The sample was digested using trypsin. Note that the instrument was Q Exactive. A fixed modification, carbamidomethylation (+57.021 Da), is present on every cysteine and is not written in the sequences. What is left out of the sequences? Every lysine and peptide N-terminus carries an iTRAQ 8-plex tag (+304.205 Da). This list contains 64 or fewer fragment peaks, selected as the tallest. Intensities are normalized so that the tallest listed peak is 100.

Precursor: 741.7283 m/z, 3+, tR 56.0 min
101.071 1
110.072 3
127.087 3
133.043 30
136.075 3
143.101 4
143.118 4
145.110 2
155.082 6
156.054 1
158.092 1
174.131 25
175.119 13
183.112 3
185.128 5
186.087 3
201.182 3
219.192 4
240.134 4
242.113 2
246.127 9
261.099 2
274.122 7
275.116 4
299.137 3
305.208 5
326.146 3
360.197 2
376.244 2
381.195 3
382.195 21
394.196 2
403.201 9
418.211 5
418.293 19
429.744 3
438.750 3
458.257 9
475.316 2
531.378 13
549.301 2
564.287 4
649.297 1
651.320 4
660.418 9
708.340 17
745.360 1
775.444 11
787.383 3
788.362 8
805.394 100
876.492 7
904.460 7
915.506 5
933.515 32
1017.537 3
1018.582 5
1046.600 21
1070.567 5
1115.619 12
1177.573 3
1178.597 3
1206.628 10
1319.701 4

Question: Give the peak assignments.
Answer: y1 +R 175.119 | y3 +GQ 360.197 | y5 +GF 564.287 | y6 +S 651.320 | y7 +G 708.340 | y8 +P 805.394 | y8^2 403.201 | y9 +V 904.460 | b1 +L 418.293 | b2 +L 531.378 | b3 +E 660.418 | b9 1319.701 | y1-NH3 158.092 | y8-H2O 787.383 | y8-NH3 788.362 | y8-H2O^2 394.196 | int. PG-CO 127.087 | int. PG 155.082 | int. GQ 186.087 | int. PGS 242.113 | int. IC-CO 246.127 | int. IC 274.122 | imm Q 101.071 | imm C(cam) 133.043

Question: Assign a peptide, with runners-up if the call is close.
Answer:
1. LLEETGICVVPGSGFGQR (confidence 99%)

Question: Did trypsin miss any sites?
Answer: No site was missed.

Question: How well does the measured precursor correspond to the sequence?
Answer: We calculate m/z 741.7297, so the error is -1.9 ppm.